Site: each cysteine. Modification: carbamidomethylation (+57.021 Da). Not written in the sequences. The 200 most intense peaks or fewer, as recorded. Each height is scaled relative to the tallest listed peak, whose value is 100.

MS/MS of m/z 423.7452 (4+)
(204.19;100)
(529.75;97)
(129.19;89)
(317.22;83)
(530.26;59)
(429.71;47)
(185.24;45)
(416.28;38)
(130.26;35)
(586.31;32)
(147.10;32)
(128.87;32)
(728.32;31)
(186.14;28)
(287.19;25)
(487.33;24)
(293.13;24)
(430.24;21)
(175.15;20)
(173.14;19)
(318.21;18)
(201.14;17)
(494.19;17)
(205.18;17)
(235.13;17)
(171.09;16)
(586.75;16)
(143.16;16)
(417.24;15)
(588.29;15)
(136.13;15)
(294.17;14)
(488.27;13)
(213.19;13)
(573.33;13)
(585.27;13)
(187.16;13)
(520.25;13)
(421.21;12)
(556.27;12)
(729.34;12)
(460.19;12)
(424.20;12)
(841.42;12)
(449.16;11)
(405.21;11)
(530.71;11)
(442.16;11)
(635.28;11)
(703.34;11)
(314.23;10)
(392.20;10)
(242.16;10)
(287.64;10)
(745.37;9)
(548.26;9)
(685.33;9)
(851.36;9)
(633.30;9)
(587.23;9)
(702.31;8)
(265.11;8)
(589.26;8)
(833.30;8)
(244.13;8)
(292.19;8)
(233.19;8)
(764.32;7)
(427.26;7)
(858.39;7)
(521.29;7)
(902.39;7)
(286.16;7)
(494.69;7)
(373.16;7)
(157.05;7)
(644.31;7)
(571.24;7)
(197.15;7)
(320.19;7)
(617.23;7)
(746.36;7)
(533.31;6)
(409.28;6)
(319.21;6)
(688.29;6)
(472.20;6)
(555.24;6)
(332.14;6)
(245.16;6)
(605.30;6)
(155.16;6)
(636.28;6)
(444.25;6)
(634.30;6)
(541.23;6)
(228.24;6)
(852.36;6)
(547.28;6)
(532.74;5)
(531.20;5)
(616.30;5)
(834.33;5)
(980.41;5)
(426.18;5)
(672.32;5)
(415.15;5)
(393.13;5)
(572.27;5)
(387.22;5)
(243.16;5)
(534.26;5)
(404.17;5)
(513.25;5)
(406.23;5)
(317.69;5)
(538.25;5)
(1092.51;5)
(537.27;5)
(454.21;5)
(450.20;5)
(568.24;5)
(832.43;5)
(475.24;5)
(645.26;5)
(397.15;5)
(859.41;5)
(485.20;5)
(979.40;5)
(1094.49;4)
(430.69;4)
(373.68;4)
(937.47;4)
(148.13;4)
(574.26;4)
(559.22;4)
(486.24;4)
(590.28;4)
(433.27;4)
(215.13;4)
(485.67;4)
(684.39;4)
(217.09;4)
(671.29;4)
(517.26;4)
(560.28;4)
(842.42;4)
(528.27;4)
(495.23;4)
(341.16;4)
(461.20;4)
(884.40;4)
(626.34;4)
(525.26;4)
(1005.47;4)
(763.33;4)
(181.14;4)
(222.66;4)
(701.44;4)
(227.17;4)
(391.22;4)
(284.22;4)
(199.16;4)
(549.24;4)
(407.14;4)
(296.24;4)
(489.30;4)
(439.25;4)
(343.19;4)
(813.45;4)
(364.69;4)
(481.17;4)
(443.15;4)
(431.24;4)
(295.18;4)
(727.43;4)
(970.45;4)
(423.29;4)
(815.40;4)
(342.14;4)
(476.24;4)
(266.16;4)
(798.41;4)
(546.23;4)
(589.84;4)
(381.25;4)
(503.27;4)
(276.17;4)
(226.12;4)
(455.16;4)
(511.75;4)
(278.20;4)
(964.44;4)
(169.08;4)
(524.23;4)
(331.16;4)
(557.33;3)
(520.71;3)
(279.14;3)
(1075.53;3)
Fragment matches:
204.19 y2
129.19 y1-H2O
317.22 y3
530.26 y10++
429.71 b7-H2O++
416.28 y4
147.10 y1
487.33 y5
136.13 imm(Y)
405.21 b3
242.16 b2
745.37 b13++
633.30 b5
244.13 y5++
Best candidate: IKYEVKDESLAVLGK
Reliability: near certain
Could also be: n/a
Modifications: none | Calculated mass: 1690.9505 Da | Precursor mass error: +0.7 ppm | Matched intensity: 26% | Cleavages seen: 8 of 14 | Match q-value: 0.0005 | Taxon: Trichodesmium erythraeum | Measured neutral mass: 1690.952 Da | Residues the ladder does not order: I1-K2, E4-V5, K6-L10

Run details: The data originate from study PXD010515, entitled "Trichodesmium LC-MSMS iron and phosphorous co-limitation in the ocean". Sample from Trichodesmium erythraeum IMS101. The sample: strain: IMS101. Enzymatic digestion was performed using trypsin. Instrument for these spectra: Orbitrap Fusion. Fragment m/z values are accurate only to about 0.5.